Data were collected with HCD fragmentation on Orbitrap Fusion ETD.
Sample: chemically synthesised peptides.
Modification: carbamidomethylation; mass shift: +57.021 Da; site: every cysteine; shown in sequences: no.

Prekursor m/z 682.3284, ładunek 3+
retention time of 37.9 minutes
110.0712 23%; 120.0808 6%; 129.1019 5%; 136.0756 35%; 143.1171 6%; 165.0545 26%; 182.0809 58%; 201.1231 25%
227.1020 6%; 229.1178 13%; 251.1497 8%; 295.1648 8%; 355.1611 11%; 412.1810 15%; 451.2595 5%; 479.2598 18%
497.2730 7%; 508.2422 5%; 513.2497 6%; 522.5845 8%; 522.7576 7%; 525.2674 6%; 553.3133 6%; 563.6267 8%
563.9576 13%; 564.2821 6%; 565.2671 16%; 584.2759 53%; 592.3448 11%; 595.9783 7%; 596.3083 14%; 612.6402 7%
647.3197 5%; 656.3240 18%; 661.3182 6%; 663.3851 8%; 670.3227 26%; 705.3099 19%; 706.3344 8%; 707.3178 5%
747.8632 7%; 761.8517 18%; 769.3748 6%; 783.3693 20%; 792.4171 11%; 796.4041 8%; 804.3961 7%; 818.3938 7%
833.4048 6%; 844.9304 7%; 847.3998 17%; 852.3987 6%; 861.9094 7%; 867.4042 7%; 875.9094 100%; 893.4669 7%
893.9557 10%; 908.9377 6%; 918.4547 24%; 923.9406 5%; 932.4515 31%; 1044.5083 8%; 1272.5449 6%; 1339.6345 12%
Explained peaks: {"182.0809": "y(1) +Y", "295.1648": "y(2) +L", "706.3344": "y(6)", "852.3987": "y(15)(2+)", "908.9377": "y(16)(2+) +L", "229.1178": "b(2) +DI", "479.2598": "b(4) +LH", "592.3448": "b(5) +L", "663.3851": "b(6) +A", "792.4171": "b(7) +E", "1044.5083": "b(9) +HD", "522.7576": "b(9)(2+)", "1339.6345": "b(12) +GTH", "670.3227": "b(12)(2+)", "783.3693": "b(14)(2+) +PE", "847.3998": "b(15)(2+) +Q", "875.9094": "b(16)(2+) +G", "932.4515": "b(17)(2+) +L", "661.3182": "b(12)-H2O(2+)", "867.4042": "b(16)-NH3(2+)", "923.9406": "b(17)-NH3(2+)", "201.1231": "a(2)", "451.2595": "a(4)", "227.1020": "internal PE", "251.1497": "internal LH", "355.1611": "internal PEQ", "412.1810": "internal PEQG", "525.2674": "internal PEQGL", "110.0712": "imm. H", "136.0756": "imm. Y"}
Suggested sequence: DILHLAEHDGTHPEQGLY - very strong
Modified residues: none | Calculated mass: 2043.9650 Da | Mass error: -0.8 ppm | Backbone bonds with an ion: 12 of 17 | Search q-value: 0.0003 | Precursor neutral mass: 2043.963 Da | Cleavage: one end was not made by the enzyme | Order not fixed by the main ion series: D1-I2, H8-D9, G10-H12, P13-E14